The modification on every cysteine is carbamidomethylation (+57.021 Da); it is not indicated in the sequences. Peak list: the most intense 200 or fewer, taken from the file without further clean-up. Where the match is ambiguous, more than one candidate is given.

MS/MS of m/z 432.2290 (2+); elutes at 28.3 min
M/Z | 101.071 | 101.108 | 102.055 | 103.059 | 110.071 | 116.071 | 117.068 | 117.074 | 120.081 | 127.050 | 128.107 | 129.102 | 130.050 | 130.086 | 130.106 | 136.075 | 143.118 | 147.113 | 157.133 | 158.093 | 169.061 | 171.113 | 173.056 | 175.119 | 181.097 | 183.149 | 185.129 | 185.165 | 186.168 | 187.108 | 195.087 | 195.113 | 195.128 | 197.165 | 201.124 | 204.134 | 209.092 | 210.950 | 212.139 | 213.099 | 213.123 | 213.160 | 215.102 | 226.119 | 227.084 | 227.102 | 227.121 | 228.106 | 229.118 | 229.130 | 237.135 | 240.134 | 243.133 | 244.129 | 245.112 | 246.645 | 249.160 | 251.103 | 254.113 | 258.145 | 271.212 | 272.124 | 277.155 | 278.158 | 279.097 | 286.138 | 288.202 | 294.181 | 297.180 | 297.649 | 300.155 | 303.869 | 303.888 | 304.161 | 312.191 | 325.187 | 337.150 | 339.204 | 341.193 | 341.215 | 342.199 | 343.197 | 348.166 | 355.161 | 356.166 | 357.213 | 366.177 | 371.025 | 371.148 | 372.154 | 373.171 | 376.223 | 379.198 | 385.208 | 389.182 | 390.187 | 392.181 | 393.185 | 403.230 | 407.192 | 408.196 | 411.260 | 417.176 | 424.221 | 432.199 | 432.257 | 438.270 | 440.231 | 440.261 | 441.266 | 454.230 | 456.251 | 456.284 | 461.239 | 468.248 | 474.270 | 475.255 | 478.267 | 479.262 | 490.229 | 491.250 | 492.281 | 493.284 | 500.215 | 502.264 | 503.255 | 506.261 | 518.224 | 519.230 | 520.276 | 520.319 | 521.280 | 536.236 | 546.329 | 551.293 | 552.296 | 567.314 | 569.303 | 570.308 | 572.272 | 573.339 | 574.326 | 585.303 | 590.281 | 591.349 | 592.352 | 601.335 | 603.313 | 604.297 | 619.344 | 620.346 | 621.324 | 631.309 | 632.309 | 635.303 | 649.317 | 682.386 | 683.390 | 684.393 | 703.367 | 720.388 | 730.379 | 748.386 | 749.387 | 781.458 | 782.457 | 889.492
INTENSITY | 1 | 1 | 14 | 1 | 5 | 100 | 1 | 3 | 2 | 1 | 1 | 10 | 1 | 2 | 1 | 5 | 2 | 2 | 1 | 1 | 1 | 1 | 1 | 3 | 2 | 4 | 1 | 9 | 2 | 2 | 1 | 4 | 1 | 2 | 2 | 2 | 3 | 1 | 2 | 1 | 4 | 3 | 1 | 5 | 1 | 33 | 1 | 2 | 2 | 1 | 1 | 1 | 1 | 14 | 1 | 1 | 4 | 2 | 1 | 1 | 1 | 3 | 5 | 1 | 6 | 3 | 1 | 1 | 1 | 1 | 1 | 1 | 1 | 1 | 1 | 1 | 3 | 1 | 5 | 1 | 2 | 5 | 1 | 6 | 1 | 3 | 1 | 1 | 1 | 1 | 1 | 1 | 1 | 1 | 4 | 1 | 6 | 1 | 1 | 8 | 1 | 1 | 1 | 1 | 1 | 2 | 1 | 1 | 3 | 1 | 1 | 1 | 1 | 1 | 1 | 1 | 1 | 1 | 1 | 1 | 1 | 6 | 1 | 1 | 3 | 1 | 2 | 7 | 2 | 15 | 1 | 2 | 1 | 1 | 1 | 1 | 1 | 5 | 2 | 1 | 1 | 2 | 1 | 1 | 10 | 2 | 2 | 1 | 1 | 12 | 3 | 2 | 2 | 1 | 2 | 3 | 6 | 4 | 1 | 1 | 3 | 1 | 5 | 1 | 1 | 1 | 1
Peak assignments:
y1 +P	116.071
y2 +E	245.112
b2 +KD	244.129
b3 +Y	407.192
b4 +L	520.276
b5 +V	619.344
b6 +E	748.386
b2-H2O	226.119
b2-NH3	227.102
b3-H2O	389.182
b4-H2O	502.264
b4-NH3	503.255
b5-H2O	601.335
b6-H2O	730.379
a1	101.108
a3	379.198
a4	492.281
a5	591.349
a6	720.388
internal-LV-CO	185.165
internal-VE-CO	201.124
internal-LV	213.160
internal-VE	229.118
internal-YL-CO	249.160
internal-DY-CO	251.103
internal-YL	277.155
internal-DY	279.097
internal-YLV	376.223
internal-DYL	392.181
internal-DYLV	491.250
imm(E)	102.055
imm(Y)	136.075
imm(E) isotope	103.059
y1 isotope	117.074
internal-LV-CO isotope	186.168
b2-H2O isotope	227.121
b2-NH3 isotope	228.106
internal-YL isotope	278.158
b3-H2O isotope	390.187
internal-DYL isotope	393.185
b3 isotope	408.196
a4 isotope	493.284
b4 isotope	521.280
a5 isotope	592.352
b5 isotope	620.346
b6 isotope	749.387
Top hit: KDYLVEP
Probability: 0.98
Theoretical neutral mass: 862.4436 Da; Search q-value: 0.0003; Protein's organism: Homo sapiens; Measured neutral mass: 862.443 Da; Order taken from the database: K1-D2

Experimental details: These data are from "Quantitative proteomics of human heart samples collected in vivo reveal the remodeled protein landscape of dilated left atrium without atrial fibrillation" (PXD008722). The sample under study is from Homo sapiens. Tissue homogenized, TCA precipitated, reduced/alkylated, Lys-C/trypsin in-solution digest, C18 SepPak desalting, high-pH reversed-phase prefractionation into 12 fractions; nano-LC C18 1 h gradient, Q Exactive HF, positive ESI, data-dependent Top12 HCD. Experimental condition: material: right atrium biopsy; clinical group: mitral valve regurgitation; fraction: 12. The protease here was trypsin. Dissociation method: HCD.